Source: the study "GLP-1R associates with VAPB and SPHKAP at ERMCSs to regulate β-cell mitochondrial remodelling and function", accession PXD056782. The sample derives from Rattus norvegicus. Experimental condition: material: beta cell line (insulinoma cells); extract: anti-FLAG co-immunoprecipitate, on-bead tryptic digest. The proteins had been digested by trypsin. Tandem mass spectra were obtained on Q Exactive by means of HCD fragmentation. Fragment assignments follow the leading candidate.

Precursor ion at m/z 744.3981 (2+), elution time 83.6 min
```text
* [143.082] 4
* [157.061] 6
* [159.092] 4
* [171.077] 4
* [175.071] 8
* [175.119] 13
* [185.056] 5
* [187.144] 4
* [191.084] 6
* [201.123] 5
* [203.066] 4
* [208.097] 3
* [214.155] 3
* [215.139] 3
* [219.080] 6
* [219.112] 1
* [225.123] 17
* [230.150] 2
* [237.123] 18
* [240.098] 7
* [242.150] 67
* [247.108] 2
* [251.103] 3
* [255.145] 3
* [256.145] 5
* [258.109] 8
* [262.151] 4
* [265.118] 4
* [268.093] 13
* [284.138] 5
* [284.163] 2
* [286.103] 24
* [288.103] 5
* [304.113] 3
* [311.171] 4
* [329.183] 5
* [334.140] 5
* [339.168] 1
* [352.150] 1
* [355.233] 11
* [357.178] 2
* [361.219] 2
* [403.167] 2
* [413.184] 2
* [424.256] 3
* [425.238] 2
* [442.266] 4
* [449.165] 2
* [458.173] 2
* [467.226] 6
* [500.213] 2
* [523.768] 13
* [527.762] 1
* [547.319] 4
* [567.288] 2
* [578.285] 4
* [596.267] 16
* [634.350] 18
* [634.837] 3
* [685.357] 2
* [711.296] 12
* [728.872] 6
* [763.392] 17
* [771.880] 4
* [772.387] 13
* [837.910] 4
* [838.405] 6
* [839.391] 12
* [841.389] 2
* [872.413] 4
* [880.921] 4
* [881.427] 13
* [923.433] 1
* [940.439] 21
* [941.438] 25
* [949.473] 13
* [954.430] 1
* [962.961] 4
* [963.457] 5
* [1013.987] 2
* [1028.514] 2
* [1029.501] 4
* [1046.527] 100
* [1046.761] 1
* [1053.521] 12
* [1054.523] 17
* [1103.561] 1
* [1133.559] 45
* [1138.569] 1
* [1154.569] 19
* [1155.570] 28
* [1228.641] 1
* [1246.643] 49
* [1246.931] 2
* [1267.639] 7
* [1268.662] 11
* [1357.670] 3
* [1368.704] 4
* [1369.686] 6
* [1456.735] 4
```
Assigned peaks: 1046.527 = y9; 242.150 = b2; 1246.643 = y11; 1133.559 = y10; 286.103 = int ESS-H2O; 634.350 = y6; 763.392 = y7; 225.123 = b2-NH3; 949.473 = y8; 175.119 = y1; 523.768 = y9^2; 355.233 = b3; 175.071 = int SS; 157.061 = int SS-H2O; 329.183 = int QLS; 201.123 = int LS; 256.145 = int PW-CO; 284.138 = int PW; 159.092 = immonium W; 262.151 = y2; 547.319 = y5; 311.171 = int QLS-H2O; 1029.501 = y9-NH3; 442.266 = b4; 214.155 = a2; 304.113 = int ESS; 424.256 = b4-H2O; 1357.670 = y12-NH3; 1028.514 = b9; 567.288 = y10^2; 413.184 = int PWE; 361.219 = y3; 425.238 = b4-NH3; 500.213 = int SPWE; 1228.641 = y11-H2O
Proposed peptide: LQLSPWESSVVSR
Est. probability: 0.99
Elemental formula: C66H106N18O21 | Error: +2.5 ppm | Cleavages seen: 11 of 12 | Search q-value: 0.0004 | Protein: Microtubule-associated protein 7 (Map7, A0ABK0L9L9) | Stretches of unproven order: L1-Q2